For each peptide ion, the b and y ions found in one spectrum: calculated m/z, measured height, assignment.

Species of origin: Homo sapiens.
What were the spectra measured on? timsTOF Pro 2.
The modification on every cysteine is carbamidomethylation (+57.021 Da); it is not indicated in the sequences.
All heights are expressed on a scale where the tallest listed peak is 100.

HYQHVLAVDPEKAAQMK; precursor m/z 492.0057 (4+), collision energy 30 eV
301.130 <54.79%> <b2>
333.161 <59.52%> <b5^2+>
389.703 <58.35%> <b6^2+>
406.212 <29.76%> <y3>
425.222 <52.39%> <b7^2+>
429.188 <28.56%> <b3>
477.249 <26.20%> <y4>
532.270 <50.00%> <b9^2+>
548.286 <11.90%> <y5>
558.790 <51.17%> <y10^2+>
566.247 <100.00%> <b4>
665.315 <44.04%> <b5>
778.399 <51.17%> <b6>
849.437 <54.79%> <b7>
902.476 <26.20%> <y8>

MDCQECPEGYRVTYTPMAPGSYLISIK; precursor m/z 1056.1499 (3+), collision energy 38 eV
347.229 <28.96%> <y3>
407.105 <21.06%> <b3>
489.287 <22.80%> <y9^2+>
524.805 <27.20%> <y10^2+>
535.164 <47.36%> <b4>
638.852 <100.00%> <y12^2+>
664.207 <18.42%> <b5>
689.376 <51.76%> <y13^2+>
713.763 <19.30%> <b11^2+>
736.460 <25.44%> <y6>
763.297 <17.54%> <b12^2+>
813.821 <42.99%> <b13^2+>
824.237 <13.16%> <b6>
895.353 <19.30%> <b14^2+>
945.876 <78.08%> <b15^2+>
977.567 <24.56%> <y9>
994.403 <10.53%> <b16^2+>
1030.548 <20.18%> <y18^2+>
1048.604 <28.08%> <y10>
1050.333 <20.18%> <b8>
1059.059 <21.06%> <y19^2+>
1059.923 <9.65%> <b17^2+>
1095.442 <20.18%> <b18^2+>
1172.106 <39.48%> <y21^2+>
1179.644 <24.56%> <y11>
1252.122 <10.53%> <y22^2+>
1276.697 <44.73%> <y12>
1377.745 <8.77%> <y13>
1460.688 <11.40%> <y25^2+>

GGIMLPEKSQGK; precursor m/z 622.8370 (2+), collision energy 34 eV
228.134 <28.42%> <b3>
332.193 <14.72%> <y3>
359.175 <62.94%> <b4>
419.225 <20.81%> <y4>
472.259 <6.09%> <b5>
547.320 <22.34%> <y5>
676.362 <11.68%> <y6>
773.415 <100.00%> <y7>
886.499 <29.96%> <y8>
1017.540 <23.85%> <y9>
1041.540 <21.83%> <b10>

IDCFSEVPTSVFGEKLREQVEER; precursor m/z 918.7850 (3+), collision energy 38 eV
389.149 <74.07%> <b3>
536.217 <100.00%> <b4>
752.292 <24.07%> <b6>
851.360 <44.43%> <b7>
952.497 <68.51%> <y16^2+>
1002.031 <20.37%> <y17^2+>
1066.553 <48.14%> <y18^2+>
1110.069 <46.29%> <y19^2+>
1183.603 <24.07%> <y20^2+>

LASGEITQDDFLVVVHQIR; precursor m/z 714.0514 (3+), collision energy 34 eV
458.225 <93.85%> <b5>
553.320 <25.93%> <y4>
652.389 <100.00%> <y5>
734.899 <71.58%> <y12^2+>
751.457 <27.15%> <y6>
841.965 <90.14%> <y14^2+>
926.976 <14.82%> <b17^2+>
1014.031 <24.69%> <y18^2+>
1030.469 <27.15%> <b10>
1177.537 <29.64%> <b11>

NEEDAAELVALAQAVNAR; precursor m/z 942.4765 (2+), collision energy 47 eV
244.093 <83.01%> <b2>
360.199 <60.99%> <y3>
373.135 <31.01%> <b3>
459.267 <81.01%> <y4>
488.162 <56.98%> <b4>
530.305 <42.99%> <y5>
559.199 <60.01%> <b5>
630.237 <58.01%> <b6>
658.363 <100.00%> <y6>
729.400 <24.00%> <y7>
759.279 <45.00%> <b7>
842.484 <60.99%> <y8>
872.363 <14.00%> <b8>
913.521 <60.01%> <y9>
971.432 <31.01%> <b9>
1012.590 <68.02%> <y10>
1042.469 <28.00%> <b10>
1125.674 <30.00%> <y11>
1155.553 <37.01%> <b11>
1226.590 <21.00%> <b12>
1254.716 <46.00%> <y12>
1325.754 <48.00%> <y13>
1396.791 <11.00%> <y14>
1511.818 <10.00%> <y15>
1524.754 <23.00%> <b15>

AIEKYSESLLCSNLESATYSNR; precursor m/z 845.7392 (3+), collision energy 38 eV
289.162 <36.28%> <y2>
376.194 <33.86%> <y3>
442.266 <8.06%> <b4>
454.722 <45.17%> <b8^2+>
511.264 <19.36%> <b9^2+>
539.257 <36.28%> <y4>
567.806 <37.92%> <b10^2+>
577.775 <92.72%> <y10^2+>
605.329 <48.39%> <b5>
640.305 <47.58%> <y5>
647.821 <42.75%> <b11^2+>
701.307 <20.17%> <y12^2+>
711.342 <19.36%> <y6>
748.359 <35.47%> <b13^2+>
798.374 <29.03%> <y7>
804.901 <100.00%> <b14^2+>
908.436 <17.74%> <b8>
927.417 <29.03%> <y8>
1021.520 <22.58%> <b9>
1040.501 <10.49%> <y9>
1111.523 <18.54%> <y19^2+>
1134.604 <35.47%> <b10>
1154.544 <11.29%> <y10>
1241.576 <16.93%> <y11>
1401.606 <37.08%> <y12>
1495.710 <8.87%> <b13>